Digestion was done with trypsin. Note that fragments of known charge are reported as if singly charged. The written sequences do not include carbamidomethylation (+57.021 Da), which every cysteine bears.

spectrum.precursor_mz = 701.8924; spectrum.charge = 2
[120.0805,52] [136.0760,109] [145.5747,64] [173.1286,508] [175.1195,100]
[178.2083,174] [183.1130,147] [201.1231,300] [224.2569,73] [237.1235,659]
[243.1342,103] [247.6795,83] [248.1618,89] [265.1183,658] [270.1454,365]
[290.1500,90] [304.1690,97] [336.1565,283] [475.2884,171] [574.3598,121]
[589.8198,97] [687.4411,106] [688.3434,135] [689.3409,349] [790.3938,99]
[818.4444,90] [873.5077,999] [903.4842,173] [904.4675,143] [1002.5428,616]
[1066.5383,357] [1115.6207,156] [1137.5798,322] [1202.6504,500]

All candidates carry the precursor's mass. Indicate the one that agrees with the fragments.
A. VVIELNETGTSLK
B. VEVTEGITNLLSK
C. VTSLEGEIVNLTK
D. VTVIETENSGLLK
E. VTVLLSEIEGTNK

C
Series b and y, matched ions: 0 for A, 1 for B, 9 for C, 2 for D and 3 for E.

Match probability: 99%
Peak assignments: {"y8": 873.5077, "y9": 1002.5428, "a2": 173.1286, "y11": 1202.6504, "b3-H2O": 270.1454, "b2": 201.1231, "y4": 475.2884, "y10": 1115.6207, "b2-H2O": 183.1130, "y5": 574.3598, "y6": 687.4411, "int. LE": 243.1342, "y2": 248.1618}